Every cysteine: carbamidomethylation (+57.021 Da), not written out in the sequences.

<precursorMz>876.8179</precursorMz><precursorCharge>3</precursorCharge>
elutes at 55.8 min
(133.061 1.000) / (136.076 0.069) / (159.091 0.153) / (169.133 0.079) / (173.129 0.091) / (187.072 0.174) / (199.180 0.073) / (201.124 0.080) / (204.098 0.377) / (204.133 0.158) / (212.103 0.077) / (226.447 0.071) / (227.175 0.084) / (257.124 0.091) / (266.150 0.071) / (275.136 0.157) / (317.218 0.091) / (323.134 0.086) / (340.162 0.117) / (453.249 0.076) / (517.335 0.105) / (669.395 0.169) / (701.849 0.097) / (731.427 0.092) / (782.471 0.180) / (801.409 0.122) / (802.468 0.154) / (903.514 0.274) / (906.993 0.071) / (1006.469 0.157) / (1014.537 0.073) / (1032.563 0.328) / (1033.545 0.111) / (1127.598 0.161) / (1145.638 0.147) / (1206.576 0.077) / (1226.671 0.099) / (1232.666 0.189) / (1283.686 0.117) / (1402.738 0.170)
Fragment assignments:
m/z 173.129: int IS-CO
m/z 187.072: int AD
m/z 199.180: a2
m/z 201.124: int IS
m/z 204.133: y2
m/z 227.175: b2
m/z 317.218: y3
m/z 517.335: y5
m/z 669.395: b7
m/z 731.427: y7
m/z 782.471: b8
m/z 802.468: y8
m/z 903.514: y9
m/z 1014.537: y10-H2O
m/z 1032.563: y10
m/z 1127.598: b11
m/z 1145.638: y11
m/z 1226.671: b12
m/z 1232.666: y12
m/z 1283.686: b13
Sequences that fit:
1) ILTGGQVISEEVGLSLETADVSLLGK (confident)
PTMs: none
Theoretical neutral mass: 2627.4269 Da
Precursor error: +1.9 ppm
Explained intensity: 47%
Bond coverage: 15 of 25
Observed mass: 2627.432 Da
Cleavage: one end was not made by the enzyme

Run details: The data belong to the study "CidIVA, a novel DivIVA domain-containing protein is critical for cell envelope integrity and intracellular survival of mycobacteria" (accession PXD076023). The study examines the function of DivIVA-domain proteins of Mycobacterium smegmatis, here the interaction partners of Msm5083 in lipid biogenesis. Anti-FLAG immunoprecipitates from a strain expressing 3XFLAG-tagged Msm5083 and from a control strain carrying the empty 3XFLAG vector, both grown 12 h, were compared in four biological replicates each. Sample details: organism: Mycobacterium smegmatis; material: cell lysate immunoprecipitate; treatment: anti-FLAG pull-down; time: 12 h growth. The protease here was trypsin. The mass spectrometer used was orbitrap, with HCD as the fragmentation method.